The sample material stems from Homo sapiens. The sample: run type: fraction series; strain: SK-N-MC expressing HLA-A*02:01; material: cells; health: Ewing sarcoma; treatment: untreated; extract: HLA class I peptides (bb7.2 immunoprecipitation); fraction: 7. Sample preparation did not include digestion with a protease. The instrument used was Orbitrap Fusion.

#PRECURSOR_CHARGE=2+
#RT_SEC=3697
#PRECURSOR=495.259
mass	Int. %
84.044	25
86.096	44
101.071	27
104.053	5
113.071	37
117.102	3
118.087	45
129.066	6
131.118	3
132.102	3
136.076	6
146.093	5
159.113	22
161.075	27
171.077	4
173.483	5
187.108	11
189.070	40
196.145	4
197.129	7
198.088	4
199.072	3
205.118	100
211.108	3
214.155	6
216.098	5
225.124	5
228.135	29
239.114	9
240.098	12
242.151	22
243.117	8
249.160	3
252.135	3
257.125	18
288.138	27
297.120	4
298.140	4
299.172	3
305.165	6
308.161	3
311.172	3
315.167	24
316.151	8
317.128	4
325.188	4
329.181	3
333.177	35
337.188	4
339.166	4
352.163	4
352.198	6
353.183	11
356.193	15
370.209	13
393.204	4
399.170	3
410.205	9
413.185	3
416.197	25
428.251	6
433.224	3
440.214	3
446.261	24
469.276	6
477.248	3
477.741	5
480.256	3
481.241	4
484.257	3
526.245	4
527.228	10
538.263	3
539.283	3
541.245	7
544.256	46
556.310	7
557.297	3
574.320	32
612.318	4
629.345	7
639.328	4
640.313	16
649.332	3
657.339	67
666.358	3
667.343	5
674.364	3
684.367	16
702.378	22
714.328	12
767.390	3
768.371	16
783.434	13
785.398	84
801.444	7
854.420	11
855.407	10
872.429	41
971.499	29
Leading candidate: GMVQQIQSV (99%)
Modifications: none
Elemental formula: C41H72N12O14S
Intensity explained: 76%
Bond coverage: 7 of 8
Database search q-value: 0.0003
Protein match: DnaJ homolog subfamily A member 1 (DNAJA1, P31689)
Taxon: Homo sapiens
Neutral mass: 988.503 Da
Residues the ladder does not order: G1-M2
What each peak is: y1+ +V = 118.09; y2+ +S = 205.12; y3+ +Q = 333.18; y4+ +I = 446.26; y5+ +Q = 574.32; y6+ +Q = 702.38; y7+ +V = 801.44; b2+ +GM = 189.07; b3+ +V = 288.14; b4+ +Q = 416.20; b5+ +Q = 544.26; b6+ +I = 657.34; b7+ +Q = 785.40; b8+ +S = 872.43; y2-H2O+ = 187.11; y3-H2O+ = 315.17; y3-NH3+ = 316.15; y4-H2O+ = 428.25; y5-H2O+ = 556.31; y5-NH3+ = 557.30; y6-H2O+ = 684.37; y7-H2O+ = 783.43; b4-NH3+ = 399.17; b5-H2O+ = 526.25; b5-NH3+ = 527.23; b6-H2O+ = 639.33; b6-NH3+ = 640.31; b7-H2O+ = 767.39; b7-NH3+ = 768.37; b8-H2O+ = 854.42; b8-NH3+ = 855.41; a2+ = 161.08; a6+ = 629.35; internal-QS-H2O = 198.09; internal-QI-CO = 214.16; internal-QS = 216.10; internal-VQ = 228.14; internal-QI = 242.15; internal-QQ = 257.13; internal-IQS-H2O = 311.17; internal-IQS = 329.18; internal-VQQ = 356.19; internal-QQI = 370.21; internal-VQQI = 469.28; immonium Q-NH3 = 84.04; immonium L/I = 86.10; immonium Q = 101.07; immonium M = 104.05